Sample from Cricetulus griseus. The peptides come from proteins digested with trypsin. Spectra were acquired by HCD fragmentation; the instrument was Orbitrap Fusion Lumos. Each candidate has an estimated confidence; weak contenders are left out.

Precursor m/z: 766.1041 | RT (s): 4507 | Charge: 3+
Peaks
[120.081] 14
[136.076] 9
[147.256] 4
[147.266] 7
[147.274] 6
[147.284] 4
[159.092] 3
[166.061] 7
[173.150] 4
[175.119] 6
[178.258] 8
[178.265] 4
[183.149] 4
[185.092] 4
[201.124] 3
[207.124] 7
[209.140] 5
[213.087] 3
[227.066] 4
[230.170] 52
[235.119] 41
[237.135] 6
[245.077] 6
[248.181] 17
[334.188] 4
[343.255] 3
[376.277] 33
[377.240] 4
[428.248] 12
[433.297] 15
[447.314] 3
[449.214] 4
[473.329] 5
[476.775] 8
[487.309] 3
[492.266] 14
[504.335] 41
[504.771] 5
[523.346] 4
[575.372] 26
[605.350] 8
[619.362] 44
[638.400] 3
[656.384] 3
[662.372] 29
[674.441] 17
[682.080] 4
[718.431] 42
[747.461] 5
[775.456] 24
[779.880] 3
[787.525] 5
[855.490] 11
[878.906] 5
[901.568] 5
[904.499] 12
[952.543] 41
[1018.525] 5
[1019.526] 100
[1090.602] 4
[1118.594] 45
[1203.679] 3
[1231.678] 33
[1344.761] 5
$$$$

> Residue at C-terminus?
K, that is, lysine.

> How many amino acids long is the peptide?
It contains 17 residues.

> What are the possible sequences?
(+229.16)-FDLGLEDVLIPHVDAGK(+229.16)
Certainty: 99%
Alternatives: none found

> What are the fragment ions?
120.081 -> immonium F, 207.124 -> internal PH-CO, 209.140 -> internal HV-CO, 227.066 -> internal ED-H2O, 230.170 -> cleaved tag, 235.119 -> internal PH, 237.135 -> internal HV, 245.077 -> internal ED, 334.188 -> internal PHV, 376.277 -> y1, 377.240 -> b1, 428.248 -> y6²⁺, 433.297 -> y2, 449.214 -> internal PHVD, 476.775 -> y7²⁺, 487.309 -> y3-NH3, 492.266 -> b2, 504.335 -> y3, 605.350 -> b3, 619.362 -> y4, 662.372 -> b4, 718.431 -> y5, 747.461 -> a5, 775.456 -> b5, 855.490 -> y6, 904.499 -> b6, 952.543 -> y7, 1019.526 -> b7, 1090.602 -> a8, 1118.594 -> b8, 1203.679 -> a9, 1231.678 -> b9, 1344.761 -> b10

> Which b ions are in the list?
b1, b2, b3, b4, b5, b6, b7, b8, b9 and b10.

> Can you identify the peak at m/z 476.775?
Peak at m/z 476.775, assigned y7²⁺: the last 7 residues (PHVDAGK), charge 2+.